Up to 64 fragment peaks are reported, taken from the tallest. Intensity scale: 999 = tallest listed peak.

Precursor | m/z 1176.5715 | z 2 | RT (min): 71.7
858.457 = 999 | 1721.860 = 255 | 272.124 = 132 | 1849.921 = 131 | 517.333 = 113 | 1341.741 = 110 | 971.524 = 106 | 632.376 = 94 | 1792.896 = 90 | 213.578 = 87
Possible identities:
#1 GDVTMGASYEIQEIPEDLKEK, probability 0.90
Molecular formula: C101H162N24O38S; Mass error: +3.5 ppm; Bond coverage: 5 of 20; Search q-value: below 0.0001; Source protein: Elongation factor G (fusA, A0A4Y4B0X9); Order not shown by the fragments: G1-V3, T4-E10, I11-E13, P15-D17, L18-K21
Explained peaks:
517.33: y_4
858.46: y_7
971.52: y_8
1341.74: y_11
272.12: b_3

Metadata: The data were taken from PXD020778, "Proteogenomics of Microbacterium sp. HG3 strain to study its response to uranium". In terms of species, the sample is from Microbacterium sp. Conditions of this sample: strain: HG3. The proteins had been digested by trypsin. Instrument used: Q Exactive HF.